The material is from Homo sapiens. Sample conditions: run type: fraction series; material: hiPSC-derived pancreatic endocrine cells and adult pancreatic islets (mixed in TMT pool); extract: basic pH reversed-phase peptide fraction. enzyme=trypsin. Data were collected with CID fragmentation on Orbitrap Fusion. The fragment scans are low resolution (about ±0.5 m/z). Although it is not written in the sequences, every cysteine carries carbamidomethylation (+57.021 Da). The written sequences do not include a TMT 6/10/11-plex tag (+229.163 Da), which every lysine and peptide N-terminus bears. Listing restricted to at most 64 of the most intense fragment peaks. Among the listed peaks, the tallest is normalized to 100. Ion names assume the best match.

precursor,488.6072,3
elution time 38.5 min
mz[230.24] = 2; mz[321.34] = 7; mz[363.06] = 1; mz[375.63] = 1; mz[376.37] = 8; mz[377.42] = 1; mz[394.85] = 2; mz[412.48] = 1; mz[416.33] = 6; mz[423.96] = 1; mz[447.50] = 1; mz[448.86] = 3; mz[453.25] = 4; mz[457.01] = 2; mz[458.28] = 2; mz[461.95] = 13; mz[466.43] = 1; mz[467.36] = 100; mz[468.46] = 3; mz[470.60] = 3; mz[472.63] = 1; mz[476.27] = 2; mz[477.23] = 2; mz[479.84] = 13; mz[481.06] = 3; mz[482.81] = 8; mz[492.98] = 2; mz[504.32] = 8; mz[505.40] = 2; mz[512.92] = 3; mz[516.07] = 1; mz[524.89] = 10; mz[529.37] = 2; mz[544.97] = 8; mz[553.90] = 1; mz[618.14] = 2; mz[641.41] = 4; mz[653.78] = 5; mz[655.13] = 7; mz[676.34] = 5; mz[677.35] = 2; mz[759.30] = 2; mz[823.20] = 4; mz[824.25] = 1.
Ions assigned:
376.37  y1+ +K
504.32  y2+ +Q
641.41  y3+ +H
321.34  y3++
394.85  y4++ +M[Oxidation]
524.89  y6++ +LF
416.33  b2+ +AD
529.37  b3+ +L
676.34  b4+ +F
544.97  b7++ +M[Oxidation]HQ
482.81  precursor-H2O+++
377.42  y1+ M+1
505.40  y2+ M+1
677.35  b4+ M+1
Matches:
#1 ADLFM[Oxidation]HQK (prob. 0.99)
PTMs: oxidation on M5
Mass error: -0.7 ppm
Backbone bonds with an ion: 6 of 7
Protein: Zinc finger protein 664 (ZNF664, Q8N3J9)
Position in protein: 16-23
Protein's organism: Homo sapiens
Measured neutral mass: 1462.800 Da